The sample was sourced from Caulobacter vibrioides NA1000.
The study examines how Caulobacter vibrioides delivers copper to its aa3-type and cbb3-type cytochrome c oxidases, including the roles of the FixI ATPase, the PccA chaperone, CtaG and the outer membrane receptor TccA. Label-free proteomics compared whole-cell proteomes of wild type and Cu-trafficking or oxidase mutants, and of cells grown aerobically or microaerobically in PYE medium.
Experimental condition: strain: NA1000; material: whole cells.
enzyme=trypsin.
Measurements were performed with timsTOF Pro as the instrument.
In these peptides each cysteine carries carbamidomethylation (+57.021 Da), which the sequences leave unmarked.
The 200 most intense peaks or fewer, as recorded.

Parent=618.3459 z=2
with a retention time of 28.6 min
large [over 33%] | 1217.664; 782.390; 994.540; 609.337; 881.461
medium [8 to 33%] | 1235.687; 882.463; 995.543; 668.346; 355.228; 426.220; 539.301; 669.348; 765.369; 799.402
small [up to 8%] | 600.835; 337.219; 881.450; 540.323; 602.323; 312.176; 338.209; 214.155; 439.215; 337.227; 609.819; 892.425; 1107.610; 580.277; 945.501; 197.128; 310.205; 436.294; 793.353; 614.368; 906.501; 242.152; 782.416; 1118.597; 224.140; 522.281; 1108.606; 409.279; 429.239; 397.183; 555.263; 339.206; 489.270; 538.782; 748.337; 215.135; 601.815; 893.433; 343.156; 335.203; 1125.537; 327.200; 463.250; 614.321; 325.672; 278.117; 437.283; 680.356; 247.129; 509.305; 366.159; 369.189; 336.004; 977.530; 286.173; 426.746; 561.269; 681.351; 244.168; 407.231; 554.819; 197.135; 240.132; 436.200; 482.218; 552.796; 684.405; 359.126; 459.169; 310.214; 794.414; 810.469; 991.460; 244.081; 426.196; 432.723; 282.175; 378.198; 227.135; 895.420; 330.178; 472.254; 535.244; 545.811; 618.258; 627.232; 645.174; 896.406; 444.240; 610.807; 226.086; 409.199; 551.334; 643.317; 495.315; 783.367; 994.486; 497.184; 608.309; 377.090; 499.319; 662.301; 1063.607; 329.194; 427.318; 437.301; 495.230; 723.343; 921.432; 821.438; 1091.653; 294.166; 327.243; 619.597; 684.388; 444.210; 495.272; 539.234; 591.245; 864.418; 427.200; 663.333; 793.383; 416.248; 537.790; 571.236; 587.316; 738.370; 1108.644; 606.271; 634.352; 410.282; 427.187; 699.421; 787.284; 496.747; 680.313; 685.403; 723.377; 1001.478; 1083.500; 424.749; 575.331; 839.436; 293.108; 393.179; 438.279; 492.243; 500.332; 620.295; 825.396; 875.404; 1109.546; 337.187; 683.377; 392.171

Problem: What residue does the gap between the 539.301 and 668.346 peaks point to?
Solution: The two peaks differ by 129.045; this matches glutamate (E), residue mass 129.043.

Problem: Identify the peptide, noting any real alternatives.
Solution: QLLVNELNHR
Posterior probability: 99%

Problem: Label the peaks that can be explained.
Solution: 214.155 [a2] | 224.140 [b2-H2O] | 242.152 [b2] | 294.166 [y2-H2O] | 312.176 [y2] | 325.672 [y5-H2O^2] | 327.200 [internal LVN] | 327.243 [a3] | 337.227 [b3-H2O] | 338.209 [b3-NH3] | 355.228 [b3] | 409.199 [y3-NH3] | 426.220 [y3] | 432.723 [y7-NH3^2] | 436.294 [b4-H2O] | 437.301 [b4-H2O 13C] | 522.281 [y4-NH3] | 539.301 [y4] | 609.337 [precursor-H2O^2] | 668.346 [y5] | 669.348 [y5 13C] | 680.356 [b6-NH3] | 765.369 [y6-NH3] | 782.390 [y6] | 810.469 [b7] | 881.461 [y7] | 882.463 [y7 13C] | 906.501 [b8-H2O] | 994.540 [y8] | 995.543 [y8 13C] | 1107.610 [y9] | 1108.606 [y9 13C] | 1235.687 [precursor]

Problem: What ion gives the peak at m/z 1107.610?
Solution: For m/z 1107.610, the assignment is y9: the last 9 residues (LLVNELNHR), charge 1+.

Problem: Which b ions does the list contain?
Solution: b2, b3 and b7.

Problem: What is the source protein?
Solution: histidine kinase (CCNA_02637, A0A0H3CB45), residues 138 to 147.

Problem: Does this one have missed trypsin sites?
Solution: No missed cleavages.